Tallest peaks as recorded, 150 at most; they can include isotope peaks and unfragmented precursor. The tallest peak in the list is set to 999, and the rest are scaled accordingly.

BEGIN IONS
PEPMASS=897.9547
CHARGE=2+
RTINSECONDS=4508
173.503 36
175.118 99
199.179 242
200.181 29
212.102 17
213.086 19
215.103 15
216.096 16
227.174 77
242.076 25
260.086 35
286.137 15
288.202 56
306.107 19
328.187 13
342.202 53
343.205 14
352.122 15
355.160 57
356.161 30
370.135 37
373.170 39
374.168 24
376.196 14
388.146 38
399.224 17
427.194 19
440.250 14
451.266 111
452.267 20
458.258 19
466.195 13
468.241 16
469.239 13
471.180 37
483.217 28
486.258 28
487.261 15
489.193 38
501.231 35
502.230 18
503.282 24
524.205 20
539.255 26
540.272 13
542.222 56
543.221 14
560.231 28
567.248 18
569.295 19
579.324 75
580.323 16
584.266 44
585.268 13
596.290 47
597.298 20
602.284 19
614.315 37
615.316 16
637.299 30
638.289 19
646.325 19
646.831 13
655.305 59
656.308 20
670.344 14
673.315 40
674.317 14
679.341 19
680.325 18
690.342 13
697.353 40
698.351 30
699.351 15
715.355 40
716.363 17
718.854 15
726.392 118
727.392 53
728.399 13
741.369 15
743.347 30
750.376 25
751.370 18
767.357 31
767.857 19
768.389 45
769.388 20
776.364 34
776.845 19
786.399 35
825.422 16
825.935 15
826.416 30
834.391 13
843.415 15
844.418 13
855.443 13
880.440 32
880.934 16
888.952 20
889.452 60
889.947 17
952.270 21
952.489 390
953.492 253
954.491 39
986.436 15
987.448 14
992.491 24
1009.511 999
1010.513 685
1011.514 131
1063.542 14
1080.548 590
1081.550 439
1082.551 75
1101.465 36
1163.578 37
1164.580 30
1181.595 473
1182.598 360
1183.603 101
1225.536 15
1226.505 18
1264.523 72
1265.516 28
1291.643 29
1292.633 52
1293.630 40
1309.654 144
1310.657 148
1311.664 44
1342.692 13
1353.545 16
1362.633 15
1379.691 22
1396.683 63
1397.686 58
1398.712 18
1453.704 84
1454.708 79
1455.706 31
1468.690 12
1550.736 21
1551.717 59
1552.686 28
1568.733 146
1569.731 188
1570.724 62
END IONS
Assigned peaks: 1009.511 (y(8)) | 1010.513 (y(8) iso1) | 1080.548 (y(9)) | 1181.595 (y(10)) | 1081.550 (y(9) iso1) | 952.489 (y(7)) | 1182.598 (y(10) iso1) | 953.492 (y(7) iso1) | 199.179 (a(2)) | 1569.731 (y(14) iso1) | 1310.657 (y(11) iso1) | 1568.733 (y(14)) | 1309.654 (y(11)) | 1011.514 (y(8) iso2) | 726.392 (y(5)) | 451.266 (y(3)) | 1183.603 (y(10) iso2) | 175.118 (y(1)) | 1453.704 (y(13)) | 1454.708 (y(13) iso1) | 227.174 (b(2)) | 1082.551 (y(9) iso2) | 579.324 (y(4)) | 1396.683 (y(12)) | 1570.724 (y(14) iso2) | 1551.717 (y(14)-NH3) | 1397.686 (y(12) iso1) | 355.160 (internal AGPE) | 288.202 (y(2)) | 342.202 (b(3)) | 727.392 (y(5) iso1) | 1292.633 (y(11)-NH3) | 768.389 (b(8)-H2O) | 1311.664 (y(11) iso2) | 697.353 (b(7)-H2O) | 715.355 (b(7)) | 1293.630 (y(11)-NH3 iso1) | 373.170 (internal IDGS) | 954.491 (y(7) iso2) | 388.146 (internal DGSQ) | 614.315 (b(6)) | 1163.578 (y(10)-H2O) | 260.086 (internal DGS) | 786.399 (b(8)) | 776.364 (y(14)-NH3(2+)) | 1455.706 (y(13) iso2) | 356.161 (internal PEF-H2O) | 698.351 (b(7)-H2O iso1) | 1164.580 (y(10)-H2O iso1) | 200.181 (a(2) iso1) | 1291.643 (y(11)-H2O) | 486.258 (b(5)) | 242.076 (internal DGS-H2O) | 374.168 (internal PEF) | 992.491 (y(8)-NH3) | 769.388 (b(8)-H2O iso1) | 888.952 (precursor-H2O(2+)) | 452.267 (y(3) iso1) | 458.258 (a(5)) | 646.325 (y(11)-H2O(2+)) | 502.230 (internal PEFQ) | 399.224 (b(4)) | 716.363 (b(7) iso1) | 615.316 (b(6) iso1) | 580.323 (y(4) iso1) | 216.096 (internal SQ) | 468.241 (b(5)-H2O) | 699.351 (b(7)-H2O iso2) | 487.261 (b(5) iso1) | 286.137 (internal IDG) | 843.415 (b(9)) | 343.205 (b(3) iso1) | 646.831 (y(11)-H2O(2+) iso1) | 728.399 (y(5) iso2) | 844.418 (b(9) iso1)
Match: LIDGSQTAGPEFQYIR
Certainty: almost certain
Mods: none
Intensity explained: 81%
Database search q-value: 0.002
Termini: one end was not made by the enzyme
Residues the ladder does not order: P10-E11

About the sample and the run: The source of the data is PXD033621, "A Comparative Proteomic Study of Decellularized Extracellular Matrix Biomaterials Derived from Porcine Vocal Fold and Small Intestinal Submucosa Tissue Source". Species: Sus scrofa. The sample: material: vocal fold; treatment: decellularized. Proteins were subjected to digestion with trypsin. The experiment used Orbitrap Fusion as its mass spectrometer.